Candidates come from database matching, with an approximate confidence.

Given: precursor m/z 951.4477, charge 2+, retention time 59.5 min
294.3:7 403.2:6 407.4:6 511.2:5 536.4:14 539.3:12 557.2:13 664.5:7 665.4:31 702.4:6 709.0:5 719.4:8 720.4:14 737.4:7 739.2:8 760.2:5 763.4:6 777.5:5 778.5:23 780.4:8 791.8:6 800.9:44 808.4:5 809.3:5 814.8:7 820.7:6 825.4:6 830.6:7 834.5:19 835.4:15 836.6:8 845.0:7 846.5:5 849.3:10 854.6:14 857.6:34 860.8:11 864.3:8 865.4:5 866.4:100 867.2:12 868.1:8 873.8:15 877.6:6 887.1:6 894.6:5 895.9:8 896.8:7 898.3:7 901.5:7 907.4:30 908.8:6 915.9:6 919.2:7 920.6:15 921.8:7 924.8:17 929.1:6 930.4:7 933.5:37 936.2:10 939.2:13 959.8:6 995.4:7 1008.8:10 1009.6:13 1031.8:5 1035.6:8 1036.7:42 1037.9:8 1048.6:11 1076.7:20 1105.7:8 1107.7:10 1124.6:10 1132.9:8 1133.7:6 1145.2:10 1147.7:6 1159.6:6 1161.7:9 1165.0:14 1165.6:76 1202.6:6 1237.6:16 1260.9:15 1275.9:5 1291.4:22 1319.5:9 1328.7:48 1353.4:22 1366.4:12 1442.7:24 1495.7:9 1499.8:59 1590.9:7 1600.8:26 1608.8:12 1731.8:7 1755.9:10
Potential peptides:
#1 GIMTGNYEEEIEQ[+0.9840]LFK (confidence 99%)
Elemental formula: C84H128N18O30S
Precursor mass error: +2.3 ppm
Cleavages seen: 14 of 15
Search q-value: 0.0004
Species: Bacillus subtilis
Order not fixed by the main ion series: G1-I2
Fragment annotation:
b8: 866.4
y9: 1165.6
y12: 1499.8
y10: 1328.7
y13++: 800.9
y8: 1036.7
y14-H2O++: 857.6
y5: 665.4
y7: 907.4
y13: 1600.8
y11: 1442.7
y6: 778.5
b11: 1237.6
y4: 536.4
b7-NH3: 720.4
b6-NH3: 557.2
b14: 1608.8
b8-NH3: 849.3
b15: 1755.9
b10: 1124.6
b13: 1495.7
b7-H2O: 719.4
y8 isotope: 1037.9
y2: 294.3
b7: 737.4
y14: 1731.8
b9: 995.4
y9-H2O: 1147.7
b4: 403.2
y3: 407.4

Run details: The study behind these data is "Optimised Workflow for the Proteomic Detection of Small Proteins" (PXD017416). Biological source: Bacillus subtilis subsp. subtilis str. 168. Recorded for this sample: strain: 168 trp+; material: cells (intracellular proteins); extract: Lys-C digest; method: LTQ Orbitrap Elite, CID. The data were collected using CID fragmentation. The fragment scans are low resolution (about ±0.5 m/z).